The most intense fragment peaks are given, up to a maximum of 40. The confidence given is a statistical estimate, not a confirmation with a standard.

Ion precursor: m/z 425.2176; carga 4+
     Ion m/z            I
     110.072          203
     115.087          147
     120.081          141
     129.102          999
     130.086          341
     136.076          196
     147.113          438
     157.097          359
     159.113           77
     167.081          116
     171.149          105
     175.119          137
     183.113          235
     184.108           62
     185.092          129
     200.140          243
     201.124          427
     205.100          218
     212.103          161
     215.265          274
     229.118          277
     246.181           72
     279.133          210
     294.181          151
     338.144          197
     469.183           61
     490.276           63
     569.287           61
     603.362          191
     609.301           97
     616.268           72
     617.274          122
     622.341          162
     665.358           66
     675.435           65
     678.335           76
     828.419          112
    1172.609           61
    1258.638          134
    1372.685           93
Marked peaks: y1 +K at 147.113, y2 +F at 294.181, y5 +NEK at 665.358, y6 +Y at 828.419, y11 at 1258.638, y12 +N at 1372.685, b2 +ID at 229.118, y1-18 at 129.102, y1-17 at 130.086, y12-17^2+ at 678.335, a2 at 201.124, immonium F at 120.081, immonium Y at 136.076
Rank 1: IDPNSGGTKYNEKFK
Assignment confidence: 0.99
Modifications: none
Formula: C75H116N20O25
Monoisotopic mass: 1696.8420 Da
Precursor mass error: -0.4 ppm
Matched intensity: 47%
Bond coverage: 7 of 14
Observed mass: 1696.841 Da

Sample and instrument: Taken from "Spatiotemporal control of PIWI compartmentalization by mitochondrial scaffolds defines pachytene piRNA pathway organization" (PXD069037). The sample analysed here came from Mus musculus. Conditions of this sample: material: testis; genotype: wild type; time: adult; extract: immunoprecipitate. Enzyme used for proteolysis: trypsin. These spectra were measured on Q Exactive. Note that fragments of known charge are reported as if singly charged.